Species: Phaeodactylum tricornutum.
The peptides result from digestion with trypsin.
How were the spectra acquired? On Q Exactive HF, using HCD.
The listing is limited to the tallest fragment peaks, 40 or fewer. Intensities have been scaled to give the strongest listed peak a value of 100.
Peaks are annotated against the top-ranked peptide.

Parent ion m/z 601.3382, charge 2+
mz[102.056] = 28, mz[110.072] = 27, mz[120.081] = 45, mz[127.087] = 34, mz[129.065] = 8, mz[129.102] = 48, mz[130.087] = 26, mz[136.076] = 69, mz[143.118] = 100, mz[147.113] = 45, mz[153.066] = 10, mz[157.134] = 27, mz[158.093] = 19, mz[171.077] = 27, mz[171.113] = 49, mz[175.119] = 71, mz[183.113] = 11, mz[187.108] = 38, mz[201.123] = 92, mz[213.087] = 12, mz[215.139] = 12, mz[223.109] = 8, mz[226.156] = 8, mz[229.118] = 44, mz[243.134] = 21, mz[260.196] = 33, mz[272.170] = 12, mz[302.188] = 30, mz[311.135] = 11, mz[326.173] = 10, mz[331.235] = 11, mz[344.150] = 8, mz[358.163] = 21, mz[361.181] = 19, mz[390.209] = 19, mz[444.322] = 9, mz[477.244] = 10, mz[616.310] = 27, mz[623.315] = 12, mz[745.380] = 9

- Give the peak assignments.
  102.056 immonium E; 129.102 y1-H2O; 130.087 y1-NH3; 143.118 a2; 147.113 y1; 171.113 b2; 260.196 y2; 331.235 y3; 358.163 LED internal; 444.322 y4

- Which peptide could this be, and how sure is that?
  AVETLEDLALK
Probability: 99%

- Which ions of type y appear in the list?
  y1, y2, y3 and y4.

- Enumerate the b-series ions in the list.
  b2.

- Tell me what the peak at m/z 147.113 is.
  Identity of m/z 147.113: y1 - the last residue (K), charge 1+.

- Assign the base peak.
  The peak at m/z 143.118 is assigned to a2, which represents the first 2 residues (AV), charge 1+, minus CO.